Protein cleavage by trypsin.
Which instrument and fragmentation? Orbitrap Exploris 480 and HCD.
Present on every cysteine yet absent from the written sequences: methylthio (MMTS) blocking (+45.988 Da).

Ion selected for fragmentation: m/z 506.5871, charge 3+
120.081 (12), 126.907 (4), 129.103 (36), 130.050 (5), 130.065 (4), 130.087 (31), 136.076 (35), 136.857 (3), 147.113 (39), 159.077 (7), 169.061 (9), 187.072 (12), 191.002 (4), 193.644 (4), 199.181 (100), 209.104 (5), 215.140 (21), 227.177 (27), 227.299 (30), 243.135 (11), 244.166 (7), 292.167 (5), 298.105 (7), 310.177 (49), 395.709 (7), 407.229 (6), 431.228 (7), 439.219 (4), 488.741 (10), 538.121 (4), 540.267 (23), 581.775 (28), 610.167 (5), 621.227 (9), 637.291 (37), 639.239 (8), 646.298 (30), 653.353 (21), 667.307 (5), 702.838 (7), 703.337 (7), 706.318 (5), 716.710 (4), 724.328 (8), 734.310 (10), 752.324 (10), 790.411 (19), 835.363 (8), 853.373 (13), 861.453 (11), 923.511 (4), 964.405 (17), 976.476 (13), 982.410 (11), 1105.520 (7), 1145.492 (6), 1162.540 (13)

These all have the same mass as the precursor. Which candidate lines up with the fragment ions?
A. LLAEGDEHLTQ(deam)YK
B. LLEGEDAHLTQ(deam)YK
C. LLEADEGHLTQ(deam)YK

(B)
b and y ions matched to peaks: 10 for A, 17 for B and 14 for C.

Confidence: 99%
Labelled peaks:
y1	147.11
y2	310.18
y3	439.22
y4	540.27
y5	653.35
y6	790.41
y6++	395.71
y7	861.45
y7++	431.23
y8	976.48
y8++	488.74
y9	1105.52
y10	1162.54
y10++	581.78
y11++	646.30
y12++	702.84
b2	227.18
y1-H2O	129.10
y1-NH3	130.09
y2-H2O	292.17
y11-H2O++	637.29
a2	199.18
internal-EG-CO	159.08
internal-EG-H2O	169.06
internal-EG	187.07
internal-AH	209.10
internal-LT	215.14
internal-LE	243.14
immonium Y	136.08
y12++ 13C	703.34